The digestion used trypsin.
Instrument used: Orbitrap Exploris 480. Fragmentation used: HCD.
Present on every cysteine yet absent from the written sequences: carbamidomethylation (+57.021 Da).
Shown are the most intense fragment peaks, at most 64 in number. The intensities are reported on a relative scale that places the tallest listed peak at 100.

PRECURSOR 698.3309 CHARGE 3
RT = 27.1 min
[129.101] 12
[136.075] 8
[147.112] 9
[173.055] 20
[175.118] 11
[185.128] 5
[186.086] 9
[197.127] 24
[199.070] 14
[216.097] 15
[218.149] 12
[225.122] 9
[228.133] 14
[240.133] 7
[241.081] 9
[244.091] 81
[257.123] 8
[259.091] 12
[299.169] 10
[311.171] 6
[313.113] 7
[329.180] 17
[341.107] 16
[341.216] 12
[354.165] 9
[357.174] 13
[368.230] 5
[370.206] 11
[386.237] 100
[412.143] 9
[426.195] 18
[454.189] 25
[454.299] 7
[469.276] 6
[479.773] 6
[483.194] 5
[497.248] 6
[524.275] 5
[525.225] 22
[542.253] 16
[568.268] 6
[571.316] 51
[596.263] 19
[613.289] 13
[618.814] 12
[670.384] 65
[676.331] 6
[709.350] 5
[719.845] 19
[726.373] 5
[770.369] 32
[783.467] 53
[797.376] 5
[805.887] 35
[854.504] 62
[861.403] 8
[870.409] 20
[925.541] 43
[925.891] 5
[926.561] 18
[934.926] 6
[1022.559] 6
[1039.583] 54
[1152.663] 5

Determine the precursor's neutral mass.
2091.971 Da, i.e. (m/z − 1.00728) × 3.

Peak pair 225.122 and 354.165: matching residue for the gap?
Delta = 129.043; match: glutamate (E) (residue mass 129.043).

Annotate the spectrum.
136.075 immonium Y, 175.118 y1, 197.127 a2, 225.122 b2, 354.165 b3, 479.773 y7²⁺, 618.814 y9²⁺, 676.331 y10²⁺, 719.845 y11²⁺, 770.369 y12²⁺, 797.376 y13-NH3²⁺, 805.887 y13²⁺, 861.403 y14-H2O²⁺, 870.409 y14²⁺, 934.926 y15²⁺

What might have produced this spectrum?
(pyro)-QIEEATSDYDREKLQER
Confidence: high, 99%
Alternatives: none

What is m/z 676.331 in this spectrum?
At m/z 676.331: y10²⁺, corresponding to the last 10 residues (DYDREKLQER), charge 2+.

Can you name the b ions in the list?
b2 and b3.

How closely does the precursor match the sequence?
The mass error is 0.0 ppm, as the calculated m/z is 698.3309.